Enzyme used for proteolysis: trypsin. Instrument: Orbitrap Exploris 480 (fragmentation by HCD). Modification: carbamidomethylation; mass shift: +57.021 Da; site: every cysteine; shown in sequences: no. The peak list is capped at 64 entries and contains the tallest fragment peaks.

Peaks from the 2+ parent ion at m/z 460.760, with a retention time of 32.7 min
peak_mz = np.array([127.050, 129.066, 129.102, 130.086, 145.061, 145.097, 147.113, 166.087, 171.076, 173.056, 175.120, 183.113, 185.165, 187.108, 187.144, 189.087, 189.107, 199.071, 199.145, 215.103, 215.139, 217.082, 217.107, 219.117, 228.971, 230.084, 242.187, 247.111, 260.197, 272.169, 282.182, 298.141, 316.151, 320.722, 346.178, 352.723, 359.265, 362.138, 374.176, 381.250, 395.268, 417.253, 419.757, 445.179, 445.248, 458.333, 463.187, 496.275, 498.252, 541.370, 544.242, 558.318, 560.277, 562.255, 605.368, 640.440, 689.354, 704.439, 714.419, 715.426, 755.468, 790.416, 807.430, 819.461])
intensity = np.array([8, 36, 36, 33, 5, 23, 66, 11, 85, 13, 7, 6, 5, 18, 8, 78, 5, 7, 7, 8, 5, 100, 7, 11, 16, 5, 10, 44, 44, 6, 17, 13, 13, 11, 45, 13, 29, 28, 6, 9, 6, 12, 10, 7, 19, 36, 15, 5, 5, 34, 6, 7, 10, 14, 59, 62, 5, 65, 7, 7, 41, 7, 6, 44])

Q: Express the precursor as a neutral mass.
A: 919.505 Da; that is (m/z − 1.00728) times 2.

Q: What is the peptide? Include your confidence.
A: TDVM(ox)VVLK 99%

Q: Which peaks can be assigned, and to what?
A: y1-H2O = 129.102 | y1-NH3 = 130.086 | y1 = 147.113 | int DV-CO = 187.108 | a2 = 189.087 | b2-H2O = 199.071 | int VV = 199.145 | int DV = 215.103 | b2 = 217.082 | int VM(ox)-CO = 219.117 | y2-H2O = 242.187 | int VM(ox) = 247.111 | y2 = 260.197 | b3-H2O = 298.141 | b3 = 316.151 | y6-CH4SO++ = 320.722 | int VM(ox)V = 346.178 | y6++ = 352.723 | y3 = 359.265 | int DVM(ox) = 362.138 | b4-H2O = 445.179 | int VM(ox)VV = 445.248 | y4 = 458.333 | b4 = 463.187 | b5-CH4SO = 498.252 | y5-CH4SO = 541.370 | b5-H2O = 544.242 | b5 = 562.255 | y5 = 605.368 | y6-CH4SO = 640.440 | y6 = 704.439 | y7-CH4SO = 755.468 | y7 = 819.461

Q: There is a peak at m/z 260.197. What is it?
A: Ion: y2. m/z: 260.197. Corresponds to the last 2 residues (LK), charge 1+.

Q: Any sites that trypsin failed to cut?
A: Zero.

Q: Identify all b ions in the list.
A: b2, b3, b4 and b5.

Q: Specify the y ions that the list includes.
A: y1, y2, y3, y4, y5, y6 and y7.